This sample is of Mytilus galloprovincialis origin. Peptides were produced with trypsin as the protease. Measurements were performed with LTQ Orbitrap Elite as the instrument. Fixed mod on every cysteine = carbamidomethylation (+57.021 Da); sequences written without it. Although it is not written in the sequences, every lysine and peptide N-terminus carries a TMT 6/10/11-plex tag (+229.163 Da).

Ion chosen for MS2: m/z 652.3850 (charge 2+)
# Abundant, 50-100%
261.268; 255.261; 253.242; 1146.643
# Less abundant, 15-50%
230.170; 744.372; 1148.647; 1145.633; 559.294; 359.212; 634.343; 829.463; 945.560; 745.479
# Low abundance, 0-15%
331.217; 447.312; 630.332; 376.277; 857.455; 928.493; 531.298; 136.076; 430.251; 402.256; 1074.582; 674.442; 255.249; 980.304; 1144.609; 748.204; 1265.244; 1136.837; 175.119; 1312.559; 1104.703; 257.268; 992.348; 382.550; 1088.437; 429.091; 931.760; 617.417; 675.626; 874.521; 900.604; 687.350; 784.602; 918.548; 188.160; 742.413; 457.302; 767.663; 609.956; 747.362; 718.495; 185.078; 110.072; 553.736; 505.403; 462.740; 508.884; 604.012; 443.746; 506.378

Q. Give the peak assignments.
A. {"whole tag": 230.170, "b6": 744.372, "b3": 559.294, "b1": 359.212, "a7": 829.463, "y8": 945.560, "y6": 745.479, "a1": 331.217, "y2": 447.312, "b4": 630.332, "y1": 376.277, "b7": 857.455, "b8": 928.493, "a3": 531.298, "b2": 430.251, "a2": 402.256, "y5": 674.442, "y4": 617.417, "y7": 874.521, "b5": 687.350}

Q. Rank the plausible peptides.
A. EAEAGGIAK (high, 99%)

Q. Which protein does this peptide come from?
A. 3-methylcrotonyl-CoA carboxylase beta subunit (MGAL_10B072787, A0A8B6H8P4), residues 125 to 133.

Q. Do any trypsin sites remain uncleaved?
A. There are none.